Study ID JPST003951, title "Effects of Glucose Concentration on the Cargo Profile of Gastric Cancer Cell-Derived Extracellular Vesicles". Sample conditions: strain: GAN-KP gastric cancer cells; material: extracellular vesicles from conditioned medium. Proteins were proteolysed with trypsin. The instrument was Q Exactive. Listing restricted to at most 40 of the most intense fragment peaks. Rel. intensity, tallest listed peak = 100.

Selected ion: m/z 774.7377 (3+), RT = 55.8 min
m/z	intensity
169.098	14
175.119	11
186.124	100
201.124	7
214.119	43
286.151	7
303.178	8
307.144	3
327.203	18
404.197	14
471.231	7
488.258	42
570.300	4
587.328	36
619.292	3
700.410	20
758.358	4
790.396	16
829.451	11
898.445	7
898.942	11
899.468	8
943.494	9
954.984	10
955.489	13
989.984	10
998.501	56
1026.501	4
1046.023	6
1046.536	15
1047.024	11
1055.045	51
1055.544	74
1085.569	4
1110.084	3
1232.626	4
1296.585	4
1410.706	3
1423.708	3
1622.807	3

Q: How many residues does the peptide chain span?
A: Its length is 20 residues.

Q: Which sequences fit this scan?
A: NVLSLTDRGEFFNELVGQQR
Probability: 99%

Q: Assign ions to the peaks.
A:
| m/z | ion |
|---|---|
| 175.119 | y1 |
| 186.124 | a2 |
| 201.124 | int. LS |
| 214.119 | b2 |
| 286.151 | y2-NH3 |
| 303.178 | y2 |
| 327.203 | b3 |
| 471.231 | y4-NH3 |
| 488.258 | y4 |
| 570.300 | y5-NH3 |
| 587.328 | y5 |
| 700.410 | y6 |
| 790.396 | y13^2+ |
| 829.451 | y7 |
| 898.445 | y15^2+ |
| 898.942 | y15^2+ isotope |
| 943.494 | y8 |
| 954.984 | y16^2+ |
| 955.489 | y16^2+ isotope |
| 989.984 | y17-NH3^2+ |
| 998.501 | y17^2+ |
| 1046.023 | y18-H2O^2+ |
| 1046.536 | y18-NH3^2+ |
| 1055.045 | y18^2+ |
| 1055.544 | y18^2+ isotope |
| 1085.569 | b10 |
| 1232.626 | b11 |
| 1423.708 | y12 |

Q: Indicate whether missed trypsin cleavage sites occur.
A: Yes, 1; the enzyme did not cut after R8.

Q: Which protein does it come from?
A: Integrin beta-1 (Itgb1, P09055), residues 221 to 240.

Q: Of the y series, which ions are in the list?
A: y1, y2, y4, y5, y6, y7, y8, y12, y13, y15, y16, y17 and y18.